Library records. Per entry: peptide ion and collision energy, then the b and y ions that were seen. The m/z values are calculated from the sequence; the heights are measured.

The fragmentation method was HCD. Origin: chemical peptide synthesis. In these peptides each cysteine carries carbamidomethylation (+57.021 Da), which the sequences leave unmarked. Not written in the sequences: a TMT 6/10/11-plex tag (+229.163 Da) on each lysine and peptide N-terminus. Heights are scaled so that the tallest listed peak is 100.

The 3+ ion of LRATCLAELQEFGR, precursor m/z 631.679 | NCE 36
175.12[27] = y(1) / 232.14[11] = y(2) / 250.18[11] = b(2)++ / 285.70[2] = b(3)++ / 318.66[1] = y(5)++ / 336.22[5] = b(4)++ / 343.25[4] = b(1) / 375.20[2] = y(6)++ / 379.21[48] = y(3) / 416.24[25] = b(5)++
472.78[26] = b(6)++ / 499.36[1] = b(2) / 508.25[12] = y(4) / 508.30[26] = b(7)++ / 572.82[100] = b(8)++ / 629.36[38] = b(9)++ / 636.31[41] = y(5) / 671.44[1] = b(4) / 693.39[42] = b(10)++ / 749.39[57] = y(6)
757.91[43] = b(11)++ / 775.89[2] = y(13)++ / 831.47[9] = b(5) / 859.96[12] = b(13)++ / 878.44[40] = y(7) / 944.55[6] = b(6) / 949.47[49] = y(8) / 1015.59[8] = b(7) / 1062.56[13] = y(9) / 1144.63[21] = b(8)
1222.59[5] = y(10) / 1257.72[8] = b(9) / 1323.64[4] = y(11) / 1385.78[1] = b(10) / 1394.67[4] = y(12) / 1514.82[1] = b(11)

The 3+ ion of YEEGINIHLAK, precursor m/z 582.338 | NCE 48
224.16[5] = y(2)++ / 349.23[2] = y(4)++ / 376.28[52] = y(1) / 393.23[36] = b(1) / 447.31[95] = y(2) / 522.28[49] = b(2) / 560.40[48] = y(3) / 651.32[43] = b(3) / 697.46[7] = y(4) / 708.34[100] = b(4)
821.42[24] = b(5) / 935.47[31] = b(6)

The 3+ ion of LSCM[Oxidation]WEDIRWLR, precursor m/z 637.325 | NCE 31
175.12[14] = y(1) / 288.20[1] = y(2) / 315.70[2] = y(4)++ / 343.25[4] = b(1) / 372.24[100] = y(5)++ / 429.75[7] = y(6)++ / 474.28[4] = y(3) / 590.32[5] = b(3) / 718.85[2] = b(9)++ / 737.35[7] = b(4)
743.47[1] = y(5) / 784.36[2] = y(11)++ / 811.89[3] = b(10)++ / 858.49[1] = y(6) / 868.43[6] = b(11)++ / 923.43[2] = b(5) / 1052.47[2] = b(6) / 1167.50[15] = b(7)

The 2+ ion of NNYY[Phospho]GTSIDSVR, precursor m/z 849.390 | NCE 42
175.12[74] = y(1) / 274.19[7] = y(2) / 344.21[34] = b(1) / 361.22[100] = y(3) / 458.26[32] = b(2) / 476.25[12] = y(4) / 589.33[5] = y(5) / 621.32[29] = b(3) / 676.36[8] = y(6) / 777.41[6] = y(7)
834.43[10] = y(8) / 864.35[8] = b(4) / 921.37[5] = b(5) / 1022.42[5] = b(6) / 1109.45[3] = b(7) / 1240.52[4] = y(10)

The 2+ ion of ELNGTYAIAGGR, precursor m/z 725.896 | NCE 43
175.12[46] = y(1) / 232.14[7] = y(2) / 289.16[16] = y(3) / 359.21[100] = b(1) / 360.20[27] = y(4) / 472.30[27] = b(2) / 473.28[14] = y(5) / 544.32[12] = y(6) / 586.34[19] = b(3) / 643.36[19] = b(4)
707.38[9] = y(7) / 744.41[51] = b(5) / 808.43[4] = y(8) / 865.45[14] = y(9) / 907.47[33] = b(6) / 978.51[26] = b(7) / 979.50[23] = y(10) / 1091.59[3] = b(8) / 1092.58[20] = y(11)

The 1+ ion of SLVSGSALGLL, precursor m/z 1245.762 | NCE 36
317.20[55] = b(1) / 430.29[100] = b(2) / 529.35[73] = b(3) / 616.39[33] = b(4) / 673.41[27] = b(5) / 760.44[63] = b(6) / 831.48[49] = b(7) / 944.56[20] = b(8) / 1001.58[25] = b(9) / 1114.67[4] = b(10)

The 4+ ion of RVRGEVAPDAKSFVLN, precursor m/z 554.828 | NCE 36
133.06[32] = y(1) / 246.14[17] = y(2) / 333.21[3] = b(7)+++ / 403.90[5] = b(9)+++ / 414.26[4] = b(5)++ / 427.58[3] = b(10)+++ / 463.79[3] = b(6)++ / 499.31[11] = b(7)++ / 546.67[23] = b(11)+++ / 575.68[45] = b(12)+++
605.35[23] = b(9)++ / 624.70[100] = b(13)+++ / 657.72[74] = b(14)+++ / 695.42[17] = b(15)+++ / 936.55[2] = b(13)++

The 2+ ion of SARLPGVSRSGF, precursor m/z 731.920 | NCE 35
166.09[19] = y(1) / 223.11[24] = y(2) / 310.14[6] = y(3) / 317.20[23] = b(1) / 388.24[15] = b(2) / 455.79[6] = b(7)++ / 466.24[7] = y(4) / 499.30[7] = b(8)++ / 538.30[6] = y(10)++ / 544.34[56] = b(3)
553.27[9] = y(5) / 573.82[22] = y(11)++ / 577.35[87] = b(9)++ / 620.87[10] = b(10)++ / 649.38[70] = b(11)++ / 657.42[20] = b(4) / 806.42[100] = y(8) / 910.57[11] = b(7) / 919.50[53] = y(9) / 997.60[8] = b(8)

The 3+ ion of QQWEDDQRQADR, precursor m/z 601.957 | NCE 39
175.12[45] = y(1) / 290.15[3] = y(2) / 323.17[2] = y(5)++ / 358.23[16] = b(1) / 361.18[6] = y(3) / 387.20[100] = y(6)++ / 444.72[20] = y(7)++ / 486.29[22] = b(2) / 489.24[9] = y(4) / 502.23[6] = y(8)++
658.32[2] = b(8)++ / 659.79[2] = y(10)++ / 672.37[7] = b(3) / 722.34[1] = b(9)++ / 723.82[2] = y(11)++ / 773.40[2] = y(6) / 801.41[5] = b(4) / 815.38[11] = b(11)++ / 916.44[7] = b(5) / 1031.46[15] = b(6)